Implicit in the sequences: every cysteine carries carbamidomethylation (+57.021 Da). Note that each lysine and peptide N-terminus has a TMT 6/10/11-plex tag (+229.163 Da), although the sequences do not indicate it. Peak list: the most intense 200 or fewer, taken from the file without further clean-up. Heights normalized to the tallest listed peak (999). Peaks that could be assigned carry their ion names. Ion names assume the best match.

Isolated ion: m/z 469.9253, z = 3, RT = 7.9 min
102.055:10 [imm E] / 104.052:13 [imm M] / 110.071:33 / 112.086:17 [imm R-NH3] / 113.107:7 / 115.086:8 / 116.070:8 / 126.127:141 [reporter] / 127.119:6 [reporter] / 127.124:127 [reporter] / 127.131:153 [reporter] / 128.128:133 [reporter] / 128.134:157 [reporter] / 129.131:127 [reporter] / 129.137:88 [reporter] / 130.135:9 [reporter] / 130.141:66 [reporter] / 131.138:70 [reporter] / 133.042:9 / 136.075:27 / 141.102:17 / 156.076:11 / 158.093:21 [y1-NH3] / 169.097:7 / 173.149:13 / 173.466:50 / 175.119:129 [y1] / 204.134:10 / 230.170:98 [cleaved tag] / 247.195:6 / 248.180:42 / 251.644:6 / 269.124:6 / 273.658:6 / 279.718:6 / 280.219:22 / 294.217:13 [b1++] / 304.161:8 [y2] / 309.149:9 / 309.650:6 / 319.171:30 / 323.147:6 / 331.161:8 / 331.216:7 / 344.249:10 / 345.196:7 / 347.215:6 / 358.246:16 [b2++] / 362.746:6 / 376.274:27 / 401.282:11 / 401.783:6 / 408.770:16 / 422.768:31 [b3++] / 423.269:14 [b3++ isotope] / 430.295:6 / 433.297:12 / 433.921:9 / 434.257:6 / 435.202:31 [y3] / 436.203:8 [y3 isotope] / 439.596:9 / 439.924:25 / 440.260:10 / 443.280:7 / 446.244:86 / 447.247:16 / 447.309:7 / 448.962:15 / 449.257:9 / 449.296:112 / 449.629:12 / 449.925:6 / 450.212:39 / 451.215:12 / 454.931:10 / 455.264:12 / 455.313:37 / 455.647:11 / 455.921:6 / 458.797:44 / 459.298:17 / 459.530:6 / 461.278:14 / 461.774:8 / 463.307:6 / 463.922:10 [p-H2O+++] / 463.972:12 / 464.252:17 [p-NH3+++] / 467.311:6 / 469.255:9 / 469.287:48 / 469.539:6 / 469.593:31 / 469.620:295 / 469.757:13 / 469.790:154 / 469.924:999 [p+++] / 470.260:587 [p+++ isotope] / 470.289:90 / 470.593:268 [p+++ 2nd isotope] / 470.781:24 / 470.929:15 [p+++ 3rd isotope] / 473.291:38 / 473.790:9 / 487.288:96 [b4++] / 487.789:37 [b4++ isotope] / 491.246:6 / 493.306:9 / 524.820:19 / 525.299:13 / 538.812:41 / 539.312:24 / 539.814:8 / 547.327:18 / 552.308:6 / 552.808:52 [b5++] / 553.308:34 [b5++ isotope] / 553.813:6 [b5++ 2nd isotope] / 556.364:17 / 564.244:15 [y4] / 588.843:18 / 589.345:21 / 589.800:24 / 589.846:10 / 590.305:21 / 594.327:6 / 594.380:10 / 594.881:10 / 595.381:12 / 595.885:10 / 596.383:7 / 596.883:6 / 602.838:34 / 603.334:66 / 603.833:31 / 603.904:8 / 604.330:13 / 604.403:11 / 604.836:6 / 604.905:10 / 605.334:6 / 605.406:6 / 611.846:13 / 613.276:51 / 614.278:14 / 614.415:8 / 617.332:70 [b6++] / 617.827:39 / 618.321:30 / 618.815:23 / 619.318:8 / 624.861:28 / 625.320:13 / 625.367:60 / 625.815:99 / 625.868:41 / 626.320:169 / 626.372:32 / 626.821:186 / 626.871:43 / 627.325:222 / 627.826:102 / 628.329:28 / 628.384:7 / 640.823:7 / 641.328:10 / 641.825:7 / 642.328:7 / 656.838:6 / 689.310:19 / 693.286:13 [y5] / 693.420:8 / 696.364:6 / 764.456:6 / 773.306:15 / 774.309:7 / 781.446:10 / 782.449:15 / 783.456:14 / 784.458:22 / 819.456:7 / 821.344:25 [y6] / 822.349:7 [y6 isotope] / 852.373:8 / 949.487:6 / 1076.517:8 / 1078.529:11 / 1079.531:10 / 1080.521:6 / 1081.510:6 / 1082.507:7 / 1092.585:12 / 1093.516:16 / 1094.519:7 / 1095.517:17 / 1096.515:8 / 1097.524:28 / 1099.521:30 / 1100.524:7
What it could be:
#1 KQEEMER [0.99]
Share of listed intensity explained: 49% | Bonds covered: 6 of 6 | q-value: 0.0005 | Protein match: Uncharacterized protein (CTHT_0021350, G0S8D4) | Location: 296-302 | Species: Chaetomium thermophilum | Precursor neutral mass: 1406.754 Da | Stretches of unproven order: none

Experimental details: The sample material stems from Thermochaetoides thermophila. The sample: strain: CGMCC 3.17990; material: mycelium; medium: CCM medium; time: 3 days growth; temperature: 30, 50 and 55 °C mixed in one TMT set; fraction: 5. Proteins were digested with trypsin. Which instrument and fragmentation? Q Exactive Plus and HCD.